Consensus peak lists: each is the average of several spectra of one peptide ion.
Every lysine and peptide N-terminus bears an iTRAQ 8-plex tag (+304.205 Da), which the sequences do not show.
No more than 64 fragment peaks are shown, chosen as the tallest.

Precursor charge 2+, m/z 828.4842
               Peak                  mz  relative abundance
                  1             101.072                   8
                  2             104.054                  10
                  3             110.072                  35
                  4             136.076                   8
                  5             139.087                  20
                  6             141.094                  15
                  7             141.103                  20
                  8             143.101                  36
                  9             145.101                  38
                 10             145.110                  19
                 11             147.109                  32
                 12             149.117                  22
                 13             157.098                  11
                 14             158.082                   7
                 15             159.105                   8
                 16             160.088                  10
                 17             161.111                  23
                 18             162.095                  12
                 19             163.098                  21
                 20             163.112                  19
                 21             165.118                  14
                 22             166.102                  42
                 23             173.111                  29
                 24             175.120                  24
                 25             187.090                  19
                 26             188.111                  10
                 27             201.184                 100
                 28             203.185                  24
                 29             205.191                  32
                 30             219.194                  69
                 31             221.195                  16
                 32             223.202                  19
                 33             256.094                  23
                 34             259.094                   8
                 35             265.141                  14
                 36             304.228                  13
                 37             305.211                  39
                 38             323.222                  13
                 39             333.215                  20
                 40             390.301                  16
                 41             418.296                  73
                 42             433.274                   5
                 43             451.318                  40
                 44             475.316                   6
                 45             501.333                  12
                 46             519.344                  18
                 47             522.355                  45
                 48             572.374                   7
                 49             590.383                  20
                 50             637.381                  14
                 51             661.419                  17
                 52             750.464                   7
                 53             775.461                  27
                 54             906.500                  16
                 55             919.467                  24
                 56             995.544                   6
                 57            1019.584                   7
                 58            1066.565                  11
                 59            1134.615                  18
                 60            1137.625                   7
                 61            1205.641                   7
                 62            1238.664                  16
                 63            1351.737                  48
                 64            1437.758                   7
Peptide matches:
1) LTAANMLDAK (99%)
Chemical formula: C58[13C]14H126N18[15N]2O21S
Backbone bonds with an ion: 9 of 9
Annotated peaks: 104.054 (imm M), 305.211 (whole tag), 390.301 (a1), 418.296 (b1), 451.318 (y1), 501.333 (b2-H2O), 519.344 (b2), 522.355 (y2), 572.374 (b3-H2O), 590.383 (b3), 637.381 (y3), 661.419 (b4), 750.464 (y4), 775.461 (b5), 906.500 (b6), 995.544 (y6), 1019.584 (b7), 1134.615 (b8), 1137.625 (y8), 1205.641 (b9), 1238.664 (y9)

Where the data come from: The sample analysed here came from Escherichia coli. Fragmentation technique: HCD.